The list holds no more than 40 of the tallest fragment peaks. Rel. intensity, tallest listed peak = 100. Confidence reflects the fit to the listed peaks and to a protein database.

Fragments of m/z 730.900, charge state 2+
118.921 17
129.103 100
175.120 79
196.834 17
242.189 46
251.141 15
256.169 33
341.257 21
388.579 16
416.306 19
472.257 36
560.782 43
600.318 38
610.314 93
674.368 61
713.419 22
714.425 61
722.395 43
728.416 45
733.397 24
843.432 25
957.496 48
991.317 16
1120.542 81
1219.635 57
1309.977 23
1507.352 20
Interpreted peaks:
175.120 y1+
472.257 y4+
600.318 y6+
728.416 y7+
843.432 y8+
957.496 y9+
1120.542 y10+
560.782 y10++
1219.635 y11+
610.314 y11++
674.368 y12++
242.189 b2+
341.257 b3+
733.397 b6+
722.395 precursor-NH3++
Peptide candidates:
1) IKVYNDKGAPAER	99%
Modified residues: none
Calculated mass: 1459.7783 Da
Source protein: DUF1722 domain-containing protein (C3Y92_13615, A0A4P6HME1)
Location: 115-127
Residues whose order the peaks leave open: G8-A9, P10-E12

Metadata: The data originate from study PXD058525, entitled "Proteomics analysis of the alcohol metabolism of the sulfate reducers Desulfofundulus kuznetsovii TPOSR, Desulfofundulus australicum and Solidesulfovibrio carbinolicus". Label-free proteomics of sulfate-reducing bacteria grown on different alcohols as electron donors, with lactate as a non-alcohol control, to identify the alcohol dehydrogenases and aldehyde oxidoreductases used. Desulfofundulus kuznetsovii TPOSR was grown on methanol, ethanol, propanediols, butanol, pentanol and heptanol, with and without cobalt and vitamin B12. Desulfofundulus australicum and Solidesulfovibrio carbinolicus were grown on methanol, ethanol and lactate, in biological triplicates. Digestion was done with trypsin. Setup: Orbitrap Exploris 480, HCD.